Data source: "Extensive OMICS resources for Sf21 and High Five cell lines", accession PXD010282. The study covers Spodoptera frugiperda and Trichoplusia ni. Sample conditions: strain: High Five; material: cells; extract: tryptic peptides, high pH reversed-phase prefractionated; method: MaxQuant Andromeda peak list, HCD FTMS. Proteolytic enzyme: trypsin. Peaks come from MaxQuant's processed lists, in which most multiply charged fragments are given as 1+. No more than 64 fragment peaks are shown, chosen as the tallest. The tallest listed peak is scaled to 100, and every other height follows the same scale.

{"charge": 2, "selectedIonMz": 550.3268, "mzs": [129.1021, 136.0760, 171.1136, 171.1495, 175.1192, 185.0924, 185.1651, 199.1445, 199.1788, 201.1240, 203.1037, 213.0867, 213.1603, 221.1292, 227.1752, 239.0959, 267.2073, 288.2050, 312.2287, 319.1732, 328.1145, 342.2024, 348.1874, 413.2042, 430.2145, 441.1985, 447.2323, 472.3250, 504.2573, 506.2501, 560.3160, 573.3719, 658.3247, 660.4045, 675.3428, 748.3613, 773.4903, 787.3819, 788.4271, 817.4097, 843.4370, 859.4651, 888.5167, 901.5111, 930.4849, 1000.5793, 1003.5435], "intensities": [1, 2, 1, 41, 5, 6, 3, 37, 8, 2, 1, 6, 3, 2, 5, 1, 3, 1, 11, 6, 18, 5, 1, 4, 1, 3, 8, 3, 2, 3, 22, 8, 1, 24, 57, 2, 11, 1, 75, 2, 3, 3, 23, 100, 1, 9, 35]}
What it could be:
1. VVILDIQGSR: 99%
Formula: C48H86N14O15
Calculated mass: 1098.6397 Da
Explained intensity: 69%
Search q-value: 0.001
From protein: 3-hydroxyacyl-CoA dehydrogenase type-2 (LOC113499310, A0A7E5W4V8)
Residues: 31-40
Stretches of unproven order: G8-S9
Labelled peaks: y1 +R = 175.1192; y3 +GS = 319.1732; y4 +Q = 447.2323; y5 +I = 560.3160; y6 +D = 675.3428; y7 +L = 788.4271; y8 +I = 901.5111; y9 +V = 1000.5793; b2 +VV = 199.1445; b3 +I = 312.2287; a2 = 171.1495; internal VI-CO = 185.1651; internal IL-CO = 199.1788; internal VI = 213.1603; internal IL = 227.1752; internal ILD = 342.2024